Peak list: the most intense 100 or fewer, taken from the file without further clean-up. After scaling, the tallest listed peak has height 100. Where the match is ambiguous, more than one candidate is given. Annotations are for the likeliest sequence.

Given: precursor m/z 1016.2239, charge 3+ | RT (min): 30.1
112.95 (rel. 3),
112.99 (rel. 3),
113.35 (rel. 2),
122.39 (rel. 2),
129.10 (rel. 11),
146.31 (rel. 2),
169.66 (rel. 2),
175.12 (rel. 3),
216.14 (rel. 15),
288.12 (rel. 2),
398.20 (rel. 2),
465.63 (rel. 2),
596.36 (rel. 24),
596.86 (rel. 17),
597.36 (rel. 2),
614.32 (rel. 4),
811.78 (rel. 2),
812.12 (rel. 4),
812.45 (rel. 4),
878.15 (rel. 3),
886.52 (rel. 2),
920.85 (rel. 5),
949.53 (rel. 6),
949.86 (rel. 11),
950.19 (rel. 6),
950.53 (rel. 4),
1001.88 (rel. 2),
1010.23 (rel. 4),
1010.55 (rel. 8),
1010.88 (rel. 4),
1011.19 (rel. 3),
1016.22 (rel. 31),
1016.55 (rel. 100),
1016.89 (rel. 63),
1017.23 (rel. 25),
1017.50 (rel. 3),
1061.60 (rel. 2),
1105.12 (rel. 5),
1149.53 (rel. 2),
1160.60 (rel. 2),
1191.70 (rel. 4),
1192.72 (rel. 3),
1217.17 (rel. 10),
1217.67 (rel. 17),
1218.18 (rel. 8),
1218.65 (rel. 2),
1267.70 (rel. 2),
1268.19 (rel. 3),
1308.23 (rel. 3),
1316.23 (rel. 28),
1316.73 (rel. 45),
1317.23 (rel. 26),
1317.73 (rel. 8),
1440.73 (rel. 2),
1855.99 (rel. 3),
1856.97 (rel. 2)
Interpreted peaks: 175.12 y1 +R, 1191.70 y10, 596.36 y10++, 886.52 y16++, 1217.17 y22++, 1267.70 y23++ +T, 1316.23 y24++ +P, 949.53 y26+++ +SK, 288.12 b3 +AES, 614.32 b6 +KPT, 1010.23 precursor-H2O+++, 1016.22 precursor+++, 216.14 internal-SK, 596.86 y10++ isotope, 597.36 y10++ 2nd isotope, 949.86 y26+++ isotope, 950.19 y26+++ 2nd isotope, 950.53 y26+++ 3rd isotope, 1016.55 precursor+++ isotope, 1016.89 precursor+++ 2nd isotope, 1017.23 precursor+++ 3rd isotope, 1217.67 y22++ isotope, 1218.18 y22++ 2nd isotope, 1316.73 y24++ isotope, 1317.23 y24++ 2nd isotope, 1317.73 y24++ 3rd isotope
First choice: AESKPTPQSTFTGPIVVDPITRIEGHLR (confidence 90%)
Chemical formula: C135H220N38O42
Mass error: +8.2 ppm
Explained intensity: 83%
Backbone bonds with an ion: 8 of 27
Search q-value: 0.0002
From protein: Periplasmic [NiFe] hydrogenase large subunit (C3Y92_13770, A0A4V0YR16)

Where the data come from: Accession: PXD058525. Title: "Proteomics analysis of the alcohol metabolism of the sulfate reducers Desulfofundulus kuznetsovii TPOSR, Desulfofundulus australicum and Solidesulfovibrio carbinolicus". Experimental condition: material: cells; genotype: wild type; treatment: electron donor: ethanol; dose: 20 mM; medium: sulfate basal medium with cobalt and vitamin B12; time: mid-exponential phase. Peptides were generated by digestion with trypsin. Instrument: Orbitrap Exploris 480, HCD.